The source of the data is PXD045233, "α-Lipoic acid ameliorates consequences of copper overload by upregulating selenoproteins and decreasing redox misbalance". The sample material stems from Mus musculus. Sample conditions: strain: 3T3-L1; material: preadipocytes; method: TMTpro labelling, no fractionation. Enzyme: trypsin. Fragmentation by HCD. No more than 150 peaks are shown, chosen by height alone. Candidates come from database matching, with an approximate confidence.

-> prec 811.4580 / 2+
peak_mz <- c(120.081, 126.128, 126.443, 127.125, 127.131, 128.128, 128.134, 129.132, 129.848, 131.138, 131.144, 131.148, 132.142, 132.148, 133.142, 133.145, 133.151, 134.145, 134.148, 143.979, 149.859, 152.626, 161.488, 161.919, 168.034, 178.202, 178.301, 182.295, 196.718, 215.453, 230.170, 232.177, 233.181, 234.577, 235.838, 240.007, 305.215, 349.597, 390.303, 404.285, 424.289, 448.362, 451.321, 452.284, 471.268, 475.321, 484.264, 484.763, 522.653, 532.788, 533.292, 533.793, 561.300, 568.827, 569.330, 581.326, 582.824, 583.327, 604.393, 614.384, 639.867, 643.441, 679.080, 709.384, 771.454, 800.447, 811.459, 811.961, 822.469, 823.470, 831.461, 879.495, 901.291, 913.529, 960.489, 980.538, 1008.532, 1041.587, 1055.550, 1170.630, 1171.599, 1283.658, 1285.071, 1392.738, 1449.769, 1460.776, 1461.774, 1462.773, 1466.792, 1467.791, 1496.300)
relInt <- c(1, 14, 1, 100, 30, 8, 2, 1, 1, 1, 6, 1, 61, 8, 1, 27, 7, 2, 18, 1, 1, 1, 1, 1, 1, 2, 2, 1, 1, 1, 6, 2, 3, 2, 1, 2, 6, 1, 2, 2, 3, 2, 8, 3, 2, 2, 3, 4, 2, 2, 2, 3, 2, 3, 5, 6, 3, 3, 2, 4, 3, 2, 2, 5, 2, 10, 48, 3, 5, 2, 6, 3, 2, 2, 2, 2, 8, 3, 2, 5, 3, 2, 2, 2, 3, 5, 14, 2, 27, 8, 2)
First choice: (+304.21)-FEQLGEYK(+304.21)
Assignment confidence: 99%
Formula: C63[13C]14H118N12[15N]4O21
Monoisotopic mass: 1620.9009 Da
Organism: Homo sapiens
Residues the ladder does not order: none
Interpreted peaks: 127.125 = reporter ion, 132.142 = reporter ion, 811.459 = parent^2+, 127.131 = reporter ion, 133.145 = reporter ion, 134.148 = reporter ion, 126.128 = reporter ion, 800.447 = y4, 128.128 = reporter ion, 451.321 = y1, 1008.532 = b6, 132.148 = reporter ion, 133.151 = reporter ion, 305.215 = intact tag, 131.144 = reporter ion, 581.326 = b2, 822.469 = b4, 709.384 = b3, 1170.630 = y7, 614.384 = y2, 811.961 = parent^2+ M+1, 1171.599 = b7, 452.284 = b1, 879.495 = b5, 1041.587 = y6, 424.289 = a1, 980.538 = a6, 913.529 = y5, 823.470 = b4 M+1, 134.145 = reporter ion, 128.134 = reporter ion, 133.142 = reporter ion, 131.138 = reporter ion, 120.081 = F immonium, 129.132 = reporter ion, 131.148 = reporter ion